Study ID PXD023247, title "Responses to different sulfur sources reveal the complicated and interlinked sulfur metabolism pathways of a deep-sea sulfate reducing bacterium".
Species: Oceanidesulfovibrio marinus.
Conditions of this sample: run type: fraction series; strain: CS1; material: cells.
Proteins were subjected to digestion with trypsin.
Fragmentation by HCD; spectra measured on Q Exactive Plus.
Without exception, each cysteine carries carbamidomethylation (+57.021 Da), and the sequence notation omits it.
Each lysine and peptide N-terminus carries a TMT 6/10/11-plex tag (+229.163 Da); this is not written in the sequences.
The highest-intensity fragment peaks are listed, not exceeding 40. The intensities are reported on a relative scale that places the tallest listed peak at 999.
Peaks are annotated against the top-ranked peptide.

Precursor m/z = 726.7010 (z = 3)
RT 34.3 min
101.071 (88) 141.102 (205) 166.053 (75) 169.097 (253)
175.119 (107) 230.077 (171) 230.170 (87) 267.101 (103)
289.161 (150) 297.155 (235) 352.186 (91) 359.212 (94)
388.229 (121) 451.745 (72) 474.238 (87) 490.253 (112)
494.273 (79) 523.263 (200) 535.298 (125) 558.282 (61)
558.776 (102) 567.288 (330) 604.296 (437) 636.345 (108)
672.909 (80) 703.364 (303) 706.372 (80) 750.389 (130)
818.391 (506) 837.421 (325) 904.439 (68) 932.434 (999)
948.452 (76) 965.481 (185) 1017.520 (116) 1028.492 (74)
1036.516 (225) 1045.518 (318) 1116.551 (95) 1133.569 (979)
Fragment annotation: y1 +R = 175.119; y2 +N = 289.161; y3 +V = 388.229; y4 +F = 535.298; y5 +T = 636.345; y6 +N = 750.389; y7 +S = 837.421; y8 +Q = 965.481; y9 +A = 1036.516; y10 +P = 1133.569; y10(2+) = 567.288; b1 +E = 359.212; b2 +M = 490.253; b3 +N = 604.296; b4 +V = 703.364; b5 +D = 818.391; b6 +N = 932.434; b7 +L = 1045.518; y8-NH3 = 948.452; y8-H2O(2+) = 474.238; y10-NH3 = 1116.551; y10-H2O(2+) = 558.282; y10-NH3(2+) = 558.776; b7-NH3 = 1028.492; a6 = 904.439; a7 = 1017.520; int. PA-CO = 141.102; int. PA = 169.097; int. DN = 230.077; int. PAQ = 297.155; imm Q = 101.071; intact tag = 230.170
Candidate sequences:
#1 EMNVDNLPAQSNTFVNR (prob. 0.99)
PTMs: only the fixed ones | Explained intensity: 90% | Neutral mass: 2177.081 Da